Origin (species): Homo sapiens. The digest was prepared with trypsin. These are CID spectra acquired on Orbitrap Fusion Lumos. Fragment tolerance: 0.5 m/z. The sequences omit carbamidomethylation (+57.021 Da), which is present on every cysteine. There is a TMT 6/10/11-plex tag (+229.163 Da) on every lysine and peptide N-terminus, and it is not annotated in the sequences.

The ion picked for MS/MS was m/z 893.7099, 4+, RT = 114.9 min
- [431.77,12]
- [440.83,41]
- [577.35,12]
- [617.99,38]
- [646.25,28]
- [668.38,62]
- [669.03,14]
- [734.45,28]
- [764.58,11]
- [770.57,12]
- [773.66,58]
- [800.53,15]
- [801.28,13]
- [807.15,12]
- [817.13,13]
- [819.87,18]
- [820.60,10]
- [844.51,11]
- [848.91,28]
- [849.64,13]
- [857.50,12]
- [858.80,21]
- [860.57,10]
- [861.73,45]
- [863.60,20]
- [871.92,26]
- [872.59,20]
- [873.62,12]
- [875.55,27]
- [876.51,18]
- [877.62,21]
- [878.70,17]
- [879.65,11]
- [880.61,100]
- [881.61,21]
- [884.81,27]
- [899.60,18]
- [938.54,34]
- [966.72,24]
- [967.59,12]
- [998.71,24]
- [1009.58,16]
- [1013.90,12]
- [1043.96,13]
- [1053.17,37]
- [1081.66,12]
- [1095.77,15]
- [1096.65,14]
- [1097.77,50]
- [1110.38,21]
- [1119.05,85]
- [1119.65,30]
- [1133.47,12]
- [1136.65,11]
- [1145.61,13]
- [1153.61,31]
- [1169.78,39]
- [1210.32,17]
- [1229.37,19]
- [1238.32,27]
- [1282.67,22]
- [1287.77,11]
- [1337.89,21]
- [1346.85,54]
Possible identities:
#1 TEIIGGVVVHTPISQN[+0.9840]GGDGQEGSEPGSHTILR (80%)
#2 TEIIGGVVVHTPISQ[+0.9840]NGGDGQEGSEPGSHTILR (15%)
These differ only in where the modification sits.
Protein: Pleckstrin homology domain-containing family A member 2 (PLEKHA2, Q9HB19)
Taxon: Homo sapiens
Precursor neutral mass: 3570.810 Da
Fragment annotation, taking the likeliest candidate: 440.83 [y(8)^2]; 577.35 [y(11)^2]; 617.99 [b(10)^2]; 668.38 [b(11)^2]; 734.45 [y(14)^2]; 773.66 [b(13)^2]; 800.53 [b(6)]; 817.13 [b(14)^2]; 820.60 [y(16)^2]; 848.91 [y(17)^2]; 863.60 [y(8)-NH3]; 880.61 [y(8)]; 899.60 [b(7)]; 938.54 [b(16)^2]; 998.71 [b(8)]; 1009.58 [y(9)]; 1053.17 [b(19)^2]; 1096.65 [y(10)]; 1097.77 [b(9)]; 1119.05 [y(22)^2]; 1136.65 [y(11)-NH3 or b(21)-H2O^2]; 1145.61 [b(21)^2]; 1153.61 [y(11)]; 1169.78 [y(23)^2]; 1210.32 [b(22)^2]; 1238.32 [y(24)^2]; 1282.67 [y(12)]; 1287.77 [y(25)^2]; 1346.85 [b(25)^2]